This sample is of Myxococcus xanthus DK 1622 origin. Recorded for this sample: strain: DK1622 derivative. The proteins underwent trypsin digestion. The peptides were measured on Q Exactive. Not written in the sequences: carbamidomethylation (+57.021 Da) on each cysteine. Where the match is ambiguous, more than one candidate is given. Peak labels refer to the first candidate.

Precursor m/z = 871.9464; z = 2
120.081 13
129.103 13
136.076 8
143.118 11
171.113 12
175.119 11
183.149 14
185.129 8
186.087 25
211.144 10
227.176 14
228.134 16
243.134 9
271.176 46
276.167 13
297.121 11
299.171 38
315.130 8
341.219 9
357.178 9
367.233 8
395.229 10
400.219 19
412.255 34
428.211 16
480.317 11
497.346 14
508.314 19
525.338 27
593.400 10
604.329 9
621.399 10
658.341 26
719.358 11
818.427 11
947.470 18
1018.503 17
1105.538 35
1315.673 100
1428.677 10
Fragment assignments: 604.329 y5; 719.358 y6; 818.427 y7; 947.470 y8; 1018.503 y9; 1105.538 y10; 1315.673 y12; 658.341 y12²⁺; 186.087 b3; 299.171 b4; 428.211 b5; 129.103 y1-H2O; 271.176 a4; 400.219 a5; 143.118 int. GL-CO; 171.113 int. GL; 183.149 int. PL-CO; 211.144 int. PL; 228.134 int. GGL; 243.134 int. LE; 357.178 int. GGLE
Rank 1: AGGLEPLSAEVDELQSK
Posterior probability: 99%
PTMs: none | Precursor error: +2.8 ppm | Matched intensity: 65% | Backbone bonds with an ion: 9 of 16 | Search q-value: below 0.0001 | Protein: Methyl-accepting chemotaxis protein (MXAN_0174, Q1DFW6) | Position in protein: 74-90 | Precursor neutral mass: 1741.878 Da